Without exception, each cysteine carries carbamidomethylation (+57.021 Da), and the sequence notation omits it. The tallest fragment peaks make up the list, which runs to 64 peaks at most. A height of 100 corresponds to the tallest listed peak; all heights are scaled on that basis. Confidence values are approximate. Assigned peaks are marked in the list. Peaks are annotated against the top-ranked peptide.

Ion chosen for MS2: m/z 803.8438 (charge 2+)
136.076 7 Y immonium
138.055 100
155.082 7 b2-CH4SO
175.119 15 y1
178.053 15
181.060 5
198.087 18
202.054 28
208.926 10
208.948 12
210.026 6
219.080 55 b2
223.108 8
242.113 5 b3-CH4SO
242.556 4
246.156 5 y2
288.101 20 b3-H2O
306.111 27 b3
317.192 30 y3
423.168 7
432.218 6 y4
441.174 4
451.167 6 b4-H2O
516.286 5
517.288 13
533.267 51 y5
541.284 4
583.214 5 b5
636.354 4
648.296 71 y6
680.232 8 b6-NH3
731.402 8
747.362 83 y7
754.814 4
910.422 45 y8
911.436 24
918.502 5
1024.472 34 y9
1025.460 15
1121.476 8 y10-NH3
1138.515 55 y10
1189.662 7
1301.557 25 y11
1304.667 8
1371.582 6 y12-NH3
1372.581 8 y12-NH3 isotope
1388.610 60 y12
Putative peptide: AM(+15.99)SYNNYVDTDAAR
Conf.: 0.99
Alternatives: none
Calculated monoisotopic mass: 1605.6729 Da; Precursor mass error: +0.1 ppm; Cleavages seen: 12 of 13; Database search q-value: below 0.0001; Protein's organism: Amycolatopsis mediterranei

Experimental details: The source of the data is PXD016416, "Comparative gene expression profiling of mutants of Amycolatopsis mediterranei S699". The analysed material came from Amycolatopsis mediterranei S699. Peptides were produced with trypsin as the protease. MS used: Q Exactive.